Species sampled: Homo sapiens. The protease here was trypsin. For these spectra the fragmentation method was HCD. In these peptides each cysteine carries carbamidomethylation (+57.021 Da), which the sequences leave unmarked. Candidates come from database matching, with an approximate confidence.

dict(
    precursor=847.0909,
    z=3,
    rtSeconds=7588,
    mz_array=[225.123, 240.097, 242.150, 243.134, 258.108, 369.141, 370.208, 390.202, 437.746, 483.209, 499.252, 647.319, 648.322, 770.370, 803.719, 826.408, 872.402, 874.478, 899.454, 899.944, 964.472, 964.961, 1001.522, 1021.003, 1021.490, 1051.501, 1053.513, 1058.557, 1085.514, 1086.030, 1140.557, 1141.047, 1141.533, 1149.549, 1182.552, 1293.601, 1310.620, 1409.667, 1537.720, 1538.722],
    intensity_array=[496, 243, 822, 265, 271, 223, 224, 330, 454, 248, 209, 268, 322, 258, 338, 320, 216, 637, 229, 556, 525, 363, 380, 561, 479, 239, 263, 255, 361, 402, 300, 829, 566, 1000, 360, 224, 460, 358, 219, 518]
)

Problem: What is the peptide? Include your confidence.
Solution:
  LQQELEFLEVQEEYIKDEQ[+0.9840]K 0.99

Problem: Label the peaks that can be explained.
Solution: 648.322 y5, 1053.513 y8, 1182.552 y9, 1310.620 y10, 1409.667 y11, 1538.722 y12, 826.408 y13^2+, 899.944 y14^2+, 964.472 y15^2+, 1021.003 y16^2+, 1085.514 y17^2+, 1149.549 y18^2+, 242.150 b2, 370.208 b3, 499.252 b4, 1001.522 b8, 1293.601 y10-NH3, 1140.557 y18-H2O^2+, 1141.047 y18-NH3^2+, 225.123 b2-NH3, 240.097 int QE-H2O, 243.134 int EL, 258.108 int QE, 390.202 int LEF

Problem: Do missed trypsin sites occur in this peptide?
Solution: It contains 1, located after K16.

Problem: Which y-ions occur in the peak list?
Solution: y5, y8, y9, y10, y11, y12, y13, y14, y15, y16, y17 and y18.